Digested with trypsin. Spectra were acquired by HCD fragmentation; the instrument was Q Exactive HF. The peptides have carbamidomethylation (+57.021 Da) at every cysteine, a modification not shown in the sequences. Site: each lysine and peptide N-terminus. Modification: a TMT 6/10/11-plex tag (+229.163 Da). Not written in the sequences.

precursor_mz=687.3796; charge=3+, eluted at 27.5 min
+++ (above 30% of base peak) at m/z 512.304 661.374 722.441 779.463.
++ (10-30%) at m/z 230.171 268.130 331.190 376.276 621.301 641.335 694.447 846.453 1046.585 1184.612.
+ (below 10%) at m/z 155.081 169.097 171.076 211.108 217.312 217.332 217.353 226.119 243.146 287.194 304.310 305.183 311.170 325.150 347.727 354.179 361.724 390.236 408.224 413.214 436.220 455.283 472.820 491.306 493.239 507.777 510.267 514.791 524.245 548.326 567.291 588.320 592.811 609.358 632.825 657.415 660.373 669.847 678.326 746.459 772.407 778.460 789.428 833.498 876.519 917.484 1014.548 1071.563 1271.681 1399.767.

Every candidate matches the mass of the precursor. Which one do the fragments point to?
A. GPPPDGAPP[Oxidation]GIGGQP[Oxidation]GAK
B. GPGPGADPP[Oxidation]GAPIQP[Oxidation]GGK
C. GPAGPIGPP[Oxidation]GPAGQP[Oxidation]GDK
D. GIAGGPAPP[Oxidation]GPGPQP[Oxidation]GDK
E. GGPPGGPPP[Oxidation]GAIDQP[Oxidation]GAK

Chosen: C (GPAGPIGPP[Oxidation]GPAGQP[Oxidation]GDK). The b and y ions that match come to 2 for A, 2 for B, 24 for C, 9 for D and 3 for E.

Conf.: probable, 90%
Peak labels: y1 376.276, y2 491.306, y3 548.326, y4 661.374, y4 2+ 331.190, y5 789.428, y6 846.453, y7 917.484, y8 1014.548, y8 2+ 507.777, y9 1071.563, y10 1184.612, y10 2+ 592.811, y11 2+ 641.335, y12 2+ 669.847, b1 287.194, b3 455.283, b4 512.304, b5 609.358, b6 722.441, b7 779.463, b8 876.519, b10 1046.585, b14 1399.767, y5-NH3 772.407, y11-NH3 2+ 632.825, a6 694.447, internal-GP 155.081, internal-PA 169.097, internal-P[Oxidation]G 171.076, internal-PP[Oxidation] 211.108, internal-PAG 226.119, internal-GPP[Oxidation] 268.130, internal-GPP[Oxidation]G 325.150, internal-PAGQ 354.179, internal-PP[Oxidation]GPA 436.220, internal-PP[Oxidation]GPAG 493.239, internal-P[Oxidation]GPAGQ 524.245, intact tag 230.171